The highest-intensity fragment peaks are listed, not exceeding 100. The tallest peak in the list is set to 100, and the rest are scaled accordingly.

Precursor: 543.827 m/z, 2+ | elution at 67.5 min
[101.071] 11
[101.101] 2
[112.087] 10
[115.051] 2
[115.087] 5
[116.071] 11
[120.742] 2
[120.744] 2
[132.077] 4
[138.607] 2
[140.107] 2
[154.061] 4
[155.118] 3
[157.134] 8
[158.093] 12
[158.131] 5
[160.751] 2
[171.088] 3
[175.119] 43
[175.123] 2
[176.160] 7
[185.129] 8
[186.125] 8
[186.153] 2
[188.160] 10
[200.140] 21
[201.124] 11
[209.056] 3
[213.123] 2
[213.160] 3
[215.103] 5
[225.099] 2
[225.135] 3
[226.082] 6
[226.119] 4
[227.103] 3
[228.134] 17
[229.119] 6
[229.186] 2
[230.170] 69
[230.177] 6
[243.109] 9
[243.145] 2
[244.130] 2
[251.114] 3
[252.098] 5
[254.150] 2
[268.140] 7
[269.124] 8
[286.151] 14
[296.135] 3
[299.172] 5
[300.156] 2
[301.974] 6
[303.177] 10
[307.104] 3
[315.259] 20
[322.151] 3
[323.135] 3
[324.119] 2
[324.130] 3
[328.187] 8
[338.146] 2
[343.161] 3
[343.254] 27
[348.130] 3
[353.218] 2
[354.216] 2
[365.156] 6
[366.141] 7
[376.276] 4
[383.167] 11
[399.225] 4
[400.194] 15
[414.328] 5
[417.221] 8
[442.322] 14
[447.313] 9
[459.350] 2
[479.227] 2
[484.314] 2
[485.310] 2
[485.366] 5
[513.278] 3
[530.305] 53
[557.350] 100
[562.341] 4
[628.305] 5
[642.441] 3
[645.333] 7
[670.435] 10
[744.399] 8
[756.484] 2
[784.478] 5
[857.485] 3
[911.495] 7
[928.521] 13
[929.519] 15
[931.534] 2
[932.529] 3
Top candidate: [TMT6plex]-LVDINQR
Est. probability: 99%
Calculated monoisotopic mass: 1085.6396 Da
Intensity explained: 64%
Bond coverage: 6 of 6
Protein match: Serine/threonine-protein kinase polo (polo, P52304)
Organism: Drosophila melanogaster
Neutral mass: 1085.639 Da
Residues whose order the peaks leave open: none
Fragment annotation: b3 (557.350); intact tag (230.170); y4 (530.305); y1 (175.119); b1 (343.254); internal IN-CO (200.140); a1 (315.259); internal IN (228.134); y3-NH3 (400.194); b2 (442.322); y2-NH3 (286.151); y1-NH3 (158.093); Imm-Q (101.071); internal DI-CO (201.124); b4 (670.435); y2 (303.177); Imm-R-NH3 (112.087); internal NQ (243.109); y6 (744.399); internal VDI (328.187); y3 (417.221); y5 (645.333); internal DI (229.119); internal VD (215.103); b5 (784.478); y5-NH3 (628.305); a2 (414.328); y4-NH3 (513.278); a4 (642.441); internal DIN (343.161); a5 (756.484)

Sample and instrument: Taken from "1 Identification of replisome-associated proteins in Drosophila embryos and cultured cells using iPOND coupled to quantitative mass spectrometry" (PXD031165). Sample: Drosophila melanogaster. Recorded for this sample: material: whole embryos; time: 3-5 h after egg laying (post-MZT); extract: iPOND streptavidin pull-down of EdU-labelled nascent chromatin; multiplexed conditions: EdU pulse and thymidine chase replicates. Peptides were generated by digestion with trypsin. Fragmentation mode: HCD.